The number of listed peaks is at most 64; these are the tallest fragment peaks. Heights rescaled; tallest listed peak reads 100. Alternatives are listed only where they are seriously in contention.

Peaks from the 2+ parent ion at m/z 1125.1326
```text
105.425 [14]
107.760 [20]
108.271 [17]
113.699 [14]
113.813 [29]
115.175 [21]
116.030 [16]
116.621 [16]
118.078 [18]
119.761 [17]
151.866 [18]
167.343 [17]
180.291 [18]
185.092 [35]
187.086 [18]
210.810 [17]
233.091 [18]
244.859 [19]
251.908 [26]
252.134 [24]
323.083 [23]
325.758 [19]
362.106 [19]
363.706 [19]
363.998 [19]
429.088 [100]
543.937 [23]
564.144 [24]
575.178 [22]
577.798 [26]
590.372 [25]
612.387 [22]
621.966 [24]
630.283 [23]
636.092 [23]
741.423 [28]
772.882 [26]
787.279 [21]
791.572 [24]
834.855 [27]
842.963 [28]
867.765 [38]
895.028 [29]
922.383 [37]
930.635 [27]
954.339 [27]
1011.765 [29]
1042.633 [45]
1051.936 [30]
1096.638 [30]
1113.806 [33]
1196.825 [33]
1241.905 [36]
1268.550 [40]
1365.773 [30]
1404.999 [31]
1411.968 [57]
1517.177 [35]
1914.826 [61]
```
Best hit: [Acetyl]-AATPATNPSQLLPLELVDK[TMT6plex]
Conf.: 0.60
Lower-ranked matches: something else 0.40
Precursor neutral mass: 2248.251 Da
Fragment ions: {"590.372": "y3", "1042.633": "y7", "185.092": "b2"}

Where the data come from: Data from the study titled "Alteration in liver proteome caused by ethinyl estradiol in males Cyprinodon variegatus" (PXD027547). Species sampled: Cyprinodon variegatus. Conditions of this sample: run type: fraction series; material: liver; sex: male; TMT mix: 5 ethinyl estradiol 100 ng/L pools and 5 solvent control (DMSO) pools; time: 7 days exposure. Enzymatic digestion was performed using trypsin. Instrument used: LTQ Orbitrap Elite.